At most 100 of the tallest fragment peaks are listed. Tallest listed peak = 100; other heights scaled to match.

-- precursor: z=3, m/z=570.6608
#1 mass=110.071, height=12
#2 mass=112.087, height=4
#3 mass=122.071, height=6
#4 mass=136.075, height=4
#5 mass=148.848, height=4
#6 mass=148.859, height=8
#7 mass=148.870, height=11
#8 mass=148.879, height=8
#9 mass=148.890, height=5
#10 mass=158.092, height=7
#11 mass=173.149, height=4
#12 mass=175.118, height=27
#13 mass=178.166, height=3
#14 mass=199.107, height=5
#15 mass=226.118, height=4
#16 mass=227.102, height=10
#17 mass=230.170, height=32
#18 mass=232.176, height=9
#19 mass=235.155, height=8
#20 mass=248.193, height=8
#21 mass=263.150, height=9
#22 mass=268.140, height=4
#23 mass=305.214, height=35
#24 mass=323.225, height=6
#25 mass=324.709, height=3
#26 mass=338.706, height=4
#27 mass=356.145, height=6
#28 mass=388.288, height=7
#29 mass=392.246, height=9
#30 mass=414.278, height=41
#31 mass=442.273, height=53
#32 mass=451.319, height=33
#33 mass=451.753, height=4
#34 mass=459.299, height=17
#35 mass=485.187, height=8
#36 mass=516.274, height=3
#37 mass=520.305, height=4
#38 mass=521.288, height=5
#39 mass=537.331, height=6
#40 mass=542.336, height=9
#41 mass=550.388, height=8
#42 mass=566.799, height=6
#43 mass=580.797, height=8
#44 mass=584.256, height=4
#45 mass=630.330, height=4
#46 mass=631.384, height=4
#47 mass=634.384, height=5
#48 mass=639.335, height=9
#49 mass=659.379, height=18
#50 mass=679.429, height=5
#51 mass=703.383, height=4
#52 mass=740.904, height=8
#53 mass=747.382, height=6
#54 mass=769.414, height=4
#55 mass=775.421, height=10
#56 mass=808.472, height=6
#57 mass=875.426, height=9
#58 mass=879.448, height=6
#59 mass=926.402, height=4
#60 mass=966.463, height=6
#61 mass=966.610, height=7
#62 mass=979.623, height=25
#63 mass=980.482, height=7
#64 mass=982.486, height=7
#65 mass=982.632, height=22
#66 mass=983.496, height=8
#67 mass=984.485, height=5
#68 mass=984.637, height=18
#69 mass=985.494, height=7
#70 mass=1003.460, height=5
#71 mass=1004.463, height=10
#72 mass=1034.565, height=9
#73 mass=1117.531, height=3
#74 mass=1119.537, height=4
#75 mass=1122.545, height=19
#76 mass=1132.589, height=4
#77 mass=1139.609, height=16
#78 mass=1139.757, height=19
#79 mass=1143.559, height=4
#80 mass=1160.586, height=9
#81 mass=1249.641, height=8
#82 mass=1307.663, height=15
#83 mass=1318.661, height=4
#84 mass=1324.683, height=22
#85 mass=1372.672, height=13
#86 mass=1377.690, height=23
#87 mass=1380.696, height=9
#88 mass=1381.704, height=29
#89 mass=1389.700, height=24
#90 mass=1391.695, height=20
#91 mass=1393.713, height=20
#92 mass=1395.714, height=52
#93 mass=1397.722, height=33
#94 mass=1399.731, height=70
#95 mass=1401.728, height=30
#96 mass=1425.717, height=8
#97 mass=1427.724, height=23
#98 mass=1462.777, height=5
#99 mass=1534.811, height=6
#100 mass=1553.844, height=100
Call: (tmtpro)-SQRPEEEVK(tmtpro)
Confidence: 0.90
Modifications: a TMTpro tag on the N-terminus and a TMTpro tag on K9
Elemental formula: C61[13C]14H126N16[15N]4O24
Mass error: +0.0 ppm
Bonds covered: 7 of 8
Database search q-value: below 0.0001
Species: Mus musculus
Order not fixed by the main ion series: P4-E5
Marked peaks:
112.087,imm R-NH3
305.214,cleaved tag
338.706,b3++
392.246,b1+
451.319,y1+
451.753,b5++
516.274,b6++
520.305,b2+
550.388,y2+
580.797,b7++
630.330,b8++
659.379,b3-NH3+
679.429,y3+
808.472,y4+
1034.565,y6+
1132.589,a7+
1143.559,b7-NH3+
1160.586,b7+

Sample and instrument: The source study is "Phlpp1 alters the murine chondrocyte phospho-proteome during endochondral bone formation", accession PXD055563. The sample was obtained from Mus musculus. Recorded for this sample: material: chondrocytes; extract: total protein (unenriched); fraction: 06. Proteins were proteolysed with trypsin. For these measurements the instrument was Orbitrap Fusion Lumos.